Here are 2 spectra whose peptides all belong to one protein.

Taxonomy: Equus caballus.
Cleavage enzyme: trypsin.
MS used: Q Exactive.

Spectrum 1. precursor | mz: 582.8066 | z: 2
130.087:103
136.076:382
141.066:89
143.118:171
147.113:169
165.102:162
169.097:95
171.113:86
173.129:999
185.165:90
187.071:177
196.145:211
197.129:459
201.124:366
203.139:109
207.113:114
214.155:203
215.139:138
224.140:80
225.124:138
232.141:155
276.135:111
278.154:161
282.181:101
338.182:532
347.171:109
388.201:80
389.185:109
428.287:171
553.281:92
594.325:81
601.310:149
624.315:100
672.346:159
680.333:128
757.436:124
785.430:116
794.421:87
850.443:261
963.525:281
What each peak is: y1 +K (147.113), y2 +M (278.154), y4 +FQ (553.281), y5 +A (624.315), y7 +GL (794.421), y1-NH3 (130.087), y3-H2O (388.201), y3-NH3 (389.185), b2-H2O (224.140), b2-NH3 (225.124), b6-H2O (594.325), a2 (214.155)
Best hit: QLEGLAFQMK (confident, 99%)

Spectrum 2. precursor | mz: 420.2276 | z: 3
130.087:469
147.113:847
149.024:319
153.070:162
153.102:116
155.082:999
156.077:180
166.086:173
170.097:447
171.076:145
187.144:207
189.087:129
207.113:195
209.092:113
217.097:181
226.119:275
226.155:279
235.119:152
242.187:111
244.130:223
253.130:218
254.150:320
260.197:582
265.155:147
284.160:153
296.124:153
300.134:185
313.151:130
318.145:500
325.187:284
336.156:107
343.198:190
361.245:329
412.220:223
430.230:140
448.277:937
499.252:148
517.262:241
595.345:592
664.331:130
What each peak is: y1 +K (147.113), y2 +L (260.197), y3 +T (361.245), y4 +S (448.277), y5 +F (595.345), b2 +DK (244.130), b3 +V (343.198), b4 +S (430.230), b5 +S (517.262), b6 +F (664.331), y1-NH3 (130.087), y2-H2O (242.187), b2-H2O (226.119), b3-H2O (325.187), b4-H2O (412.220), b5-H2O (499.252), ST-H2O internal (171.076), ST internal (189.087), FST-H2O internal (318.145), FST internal (336.156)
Best hit: DKVSSFFSTLK (confident, 99%)

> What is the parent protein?
Apolipoprotein A-IV (APOA4, F6RZ27).

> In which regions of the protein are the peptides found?
QLEGLAFQMK (240-249), DKVSSFFSTLK (352-362).

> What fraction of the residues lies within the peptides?
5% coverage, from 21 of 384 residues.